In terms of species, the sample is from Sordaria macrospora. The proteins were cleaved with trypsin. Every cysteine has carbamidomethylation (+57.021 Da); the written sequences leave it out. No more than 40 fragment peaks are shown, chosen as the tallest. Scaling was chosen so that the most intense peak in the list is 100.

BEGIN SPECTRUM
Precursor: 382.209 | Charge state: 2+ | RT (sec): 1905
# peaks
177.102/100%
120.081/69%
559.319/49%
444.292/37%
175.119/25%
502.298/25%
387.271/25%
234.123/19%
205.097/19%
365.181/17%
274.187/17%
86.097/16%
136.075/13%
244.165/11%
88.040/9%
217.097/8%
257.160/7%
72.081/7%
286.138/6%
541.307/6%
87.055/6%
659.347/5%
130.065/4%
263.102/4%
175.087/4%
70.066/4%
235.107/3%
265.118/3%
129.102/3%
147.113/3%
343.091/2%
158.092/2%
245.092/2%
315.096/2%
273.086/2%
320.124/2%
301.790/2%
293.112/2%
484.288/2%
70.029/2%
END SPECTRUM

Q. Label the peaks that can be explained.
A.
175.119 y1
274.187 y2
387.271 y3
444.292 y4
559.319 y5
205.097 b2
320.124 b3
158.092 y1-NH3
257.160 y2-NH3
541.307 y5-H2O
177.102 a2
235.107 FD-CO internal
263.102 FD internal
286.138 DGL internal
72.081 immonium V
86.097 immonium L/I
88.040 immonium D
120.081 immonium F

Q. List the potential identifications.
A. GFDGLVR
Probability: 0.99
Next best: n/a